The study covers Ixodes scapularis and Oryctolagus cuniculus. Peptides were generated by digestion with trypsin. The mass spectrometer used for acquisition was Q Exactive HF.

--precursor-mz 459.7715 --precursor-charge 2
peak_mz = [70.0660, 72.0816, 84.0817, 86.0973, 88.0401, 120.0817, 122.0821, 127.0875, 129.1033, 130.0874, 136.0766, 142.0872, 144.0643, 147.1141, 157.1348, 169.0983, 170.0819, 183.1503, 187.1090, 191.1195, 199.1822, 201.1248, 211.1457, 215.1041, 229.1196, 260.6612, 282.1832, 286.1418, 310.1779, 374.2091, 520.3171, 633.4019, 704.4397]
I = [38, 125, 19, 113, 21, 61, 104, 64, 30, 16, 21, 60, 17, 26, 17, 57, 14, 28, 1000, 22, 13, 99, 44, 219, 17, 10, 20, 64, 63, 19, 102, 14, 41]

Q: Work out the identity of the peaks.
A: 187.11 [a2]; 215.10 [b2]; 72.08 [imm V]; 86.10 [imm L/I]; 520.32 [y4]; 286.14 [b3]; 310.18 [y2]; 211.15 [int(LP)]; 704.44 [y6]; 70.07 [imm P]; 129.10 [y1-H2O]; 183.15 [int(LP-CO)]; 147.11 [y1]; 88.04 [a1]; 136.08 [imm Y]; 282.18 [int(ALP)]; 84.08 [imm K-NH3]; 374.21 [int(PLY)]; 130.09 [y1-NH3]; 633.40 [y5]; 260.66 [y4^2]

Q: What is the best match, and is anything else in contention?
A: DVALPLYK - very high, 99%

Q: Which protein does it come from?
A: Putative vitellogenin-2 (A0A4D5RGL4, Ixodes scapularis), residues 562 to 569; it is shared, with other genes numbering 1.

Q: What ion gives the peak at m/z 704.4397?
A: The m/z 704.4397 peak is y6, meaning the last 6 residues (ALPLYK), charge 1+.

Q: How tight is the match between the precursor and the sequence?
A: The deviation from the calculated m/z of 459.7684 is +6.8 ppm.